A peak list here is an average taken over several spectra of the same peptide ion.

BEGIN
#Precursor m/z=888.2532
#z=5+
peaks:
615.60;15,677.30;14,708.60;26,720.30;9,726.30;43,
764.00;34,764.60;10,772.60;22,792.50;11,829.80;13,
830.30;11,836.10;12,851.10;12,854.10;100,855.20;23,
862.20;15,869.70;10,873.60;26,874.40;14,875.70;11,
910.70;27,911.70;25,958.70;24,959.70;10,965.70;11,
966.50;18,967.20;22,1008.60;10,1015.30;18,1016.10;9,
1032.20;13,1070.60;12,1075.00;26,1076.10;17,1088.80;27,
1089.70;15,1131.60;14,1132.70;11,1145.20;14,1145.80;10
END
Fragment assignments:
- 854.10: y(14)^2
- 726.30: b(19)^3
- 764.00: b(20)^3
- 1088.80: b(19)^2
- 958.70: b(17)^2
- 967.20: y(16)^2
- 772.60: y(13)^2
- 1015.30: b(18)^2
- 615.60: b(11)^2 or y(11)^2
- 1131.60: y(19)^2
- 1145.20: b(20)^2
- 851.10: b(15)^2
Likeliest peptide: IVLHTQISSLHPC(cam)TLSQLM(ox)ISELLYQWGEEGFLAHVDR
P(correct): 0.90
Modifications: carbamidomethylation on C13 and oxidation on M19
Formula: C199H310N52O59S2
Theoretical neutral mass: 4436.2297 Da
Protein: Kynurenine/alpha-aminoadipate aminotransferase, mitochondrial (Aadat, Q64602)
Protein positions: 284-321
Species: Rattus norvegicus

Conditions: The sample comes from Rattus norvegicus. Fragmentation mode: CID. Expect fragment mass errors of up to 0.5 m/z.